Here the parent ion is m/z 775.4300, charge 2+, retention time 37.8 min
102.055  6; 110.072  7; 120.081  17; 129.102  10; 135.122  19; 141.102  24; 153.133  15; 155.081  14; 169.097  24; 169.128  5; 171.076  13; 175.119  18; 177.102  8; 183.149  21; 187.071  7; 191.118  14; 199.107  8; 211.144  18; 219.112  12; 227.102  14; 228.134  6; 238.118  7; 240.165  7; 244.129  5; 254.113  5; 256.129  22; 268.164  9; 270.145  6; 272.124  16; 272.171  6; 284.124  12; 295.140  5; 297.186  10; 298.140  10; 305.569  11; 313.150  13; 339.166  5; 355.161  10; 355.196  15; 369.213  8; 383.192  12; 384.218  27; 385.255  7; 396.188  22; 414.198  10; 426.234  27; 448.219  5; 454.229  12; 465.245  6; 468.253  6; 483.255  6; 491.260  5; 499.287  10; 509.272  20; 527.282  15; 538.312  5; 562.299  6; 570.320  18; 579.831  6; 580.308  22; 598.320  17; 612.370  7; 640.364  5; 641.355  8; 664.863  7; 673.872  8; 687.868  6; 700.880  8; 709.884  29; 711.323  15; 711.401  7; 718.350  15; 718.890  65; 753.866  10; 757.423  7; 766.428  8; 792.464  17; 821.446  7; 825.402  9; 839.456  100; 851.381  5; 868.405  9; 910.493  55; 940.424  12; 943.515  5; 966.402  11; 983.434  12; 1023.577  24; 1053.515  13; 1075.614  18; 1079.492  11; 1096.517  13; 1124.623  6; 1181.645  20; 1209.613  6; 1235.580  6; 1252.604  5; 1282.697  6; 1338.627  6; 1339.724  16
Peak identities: y1 +K(+6) = 153.133 | y2 +S = 240.165 | y3 +G = 297.186 | y4 +S = 384.218 | y6 +SV = 570.320 | y7 +A = 641.355 | y9 +PT = 839.456 | y10 +A = 910.493 | y11 +L = 1023.577 | y12 +T = 1124.623 | y13 +G = 1181.645 | y14 +T = 1282.697 | y15 +G = 1339.724 | y16^2 +P = 718.890 | b2 +IP = 211.144 | b3 +G = 268.164 | b4 +T = 369.213 | b5 +G = 426.234 | b6 +T = 527.282 | b7 +L = 640.364 | b8 +A = 711.401 | y1-H2O = 135.122 | y9-H2O = 821.446 | y16-H2O^2 = 709.884 | b6-H2O = 509.272 | a2 = 183.149 | a6 = 499.287 | a7 = 612.370 | prec-H2O^2 = 766.428 | int AP-CO = 141.102 | int PG = 155.081 | int AP = 169.097 | int PT = 199.107 | int PGT-H2O = 238.118 | int VSG = 244.129 | int PGT = 256.129 | int APT = 270.145 | int PGTG = 313.150 | int PGTGT = 414.198
First choice: IPGTGTLAPTASVSGSK(+6)
Confidence: high, 99%
Modifications: a heavy SILAC label on K17 | Formula: C60[13C]6H114N18O24 | Calculated mass: 1548.8455 Da | Share of listed intensity explained: 54% | Bond coverage: 14 of 16 | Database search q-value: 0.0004 | Protein's organism: Mus musculus | Neutral mass: 1548.845 Da | Stretches of unproven order: P9-T10, S12-V13

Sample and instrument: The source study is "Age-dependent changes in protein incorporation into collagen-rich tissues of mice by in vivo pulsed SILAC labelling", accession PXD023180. organism=Mus musculus. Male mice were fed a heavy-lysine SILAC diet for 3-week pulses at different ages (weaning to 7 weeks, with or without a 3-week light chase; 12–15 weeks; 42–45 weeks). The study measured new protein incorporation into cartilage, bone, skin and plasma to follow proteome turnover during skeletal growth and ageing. Conditions of this sample: treatment: pulsed SILAC heavy lysine diet. The peptides come from proteins digested with trypsin. Fragmentation technique: HCD.